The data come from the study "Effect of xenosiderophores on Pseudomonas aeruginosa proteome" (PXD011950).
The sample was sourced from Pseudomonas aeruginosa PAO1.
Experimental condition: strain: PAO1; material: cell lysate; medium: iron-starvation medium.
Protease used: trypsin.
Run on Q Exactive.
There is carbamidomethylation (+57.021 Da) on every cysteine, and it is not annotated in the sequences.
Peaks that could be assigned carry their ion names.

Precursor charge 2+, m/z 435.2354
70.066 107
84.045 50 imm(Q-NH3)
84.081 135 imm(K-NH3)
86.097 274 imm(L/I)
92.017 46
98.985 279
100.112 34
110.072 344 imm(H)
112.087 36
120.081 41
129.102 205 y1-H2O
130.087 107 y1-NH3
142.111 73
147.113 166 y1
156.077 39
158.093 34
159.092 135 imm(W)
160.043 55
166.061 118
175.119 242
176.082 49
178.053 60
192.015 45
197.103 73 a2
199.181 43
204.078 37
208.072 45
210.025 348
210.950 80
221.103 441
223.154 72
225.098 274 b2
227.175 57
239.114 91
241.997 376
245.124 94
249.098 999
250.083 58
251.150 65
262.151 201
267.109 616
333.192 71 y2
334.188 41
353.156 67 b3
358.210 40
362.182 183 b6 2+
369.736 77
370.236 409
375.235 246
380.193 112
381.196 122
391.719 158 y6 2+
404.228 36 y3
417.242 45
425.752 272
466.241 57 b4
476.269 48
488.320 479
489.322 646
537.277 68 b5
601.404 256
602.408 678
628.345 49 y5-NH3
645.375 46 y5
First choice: SHQLAWK 99%
Modifications: none | Monoisotopic mass: 868.4555 Da | Precursor mass error: +0.8 ppm | Measured neutral mass: 868.456 Da | Residues whose order the peaks leave open: none
Looks chimeric with: EHILLSR (2+), giving 175.119 (y1); 262.151 (y2); 267.109 (b2); 375.235 (y3); 380.193 (b3); 488.320 (y4); 601.404 (y5)